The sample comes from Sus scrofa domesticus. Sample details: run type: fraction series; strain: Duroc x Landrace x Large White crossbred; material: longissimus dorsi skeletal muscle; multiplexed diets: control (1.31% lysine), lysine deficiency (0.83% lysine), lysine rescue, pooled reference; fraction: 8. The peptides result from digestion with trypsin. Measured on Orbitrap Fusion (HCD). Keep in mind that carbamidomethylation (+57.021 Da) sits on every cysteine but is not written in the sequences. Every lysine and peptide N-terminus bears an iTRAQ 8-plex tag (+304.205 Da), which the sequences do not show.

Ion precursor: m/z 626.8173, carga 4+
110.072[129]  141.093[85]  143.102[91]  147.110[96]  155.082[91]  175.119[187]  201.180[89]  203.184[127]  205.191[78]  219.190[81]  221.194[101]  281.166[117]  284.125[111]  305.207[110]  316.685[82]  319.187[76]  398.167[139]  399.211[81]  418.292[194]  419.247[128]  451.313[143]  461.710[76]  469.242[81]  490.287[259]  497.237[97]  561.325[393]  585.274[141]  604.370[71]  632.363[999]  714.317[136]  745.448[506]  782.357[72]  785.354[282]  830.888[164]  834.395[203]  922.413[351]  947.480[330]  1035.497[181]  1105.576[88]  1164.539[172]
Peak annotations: y(1) at 175.12; y(3) at 399.21; y(5) at 585.27; y(6) at 714.32; y(7) at 785.35; y(8) at 922.41; y(8)++ at 461.71; y(9) at 1035.50; y(10) at 1164.54; y(14)++ at 782.36; y(15)++ at 830.89; b(3) at 561.33; b(4) at 632.36; b(5) at 745.45; a(4) at 604.37; int(PG) at 155.08; int(PGE) at 284.13; int(PGEN) at 398.17; int(PGENV) at 497.24; imm(H) at 110.07
Possible peptides:
- NAAALVPGENVEIHAEGESHR [near certain]
Calculated mass: 2503.2722 Da; Precursor mass error: -12.8 ppm; Matched intensity: 63%; Cleavages seen: 13 of 20; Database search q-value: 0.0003; Measured neutral mass: 2503.240 Da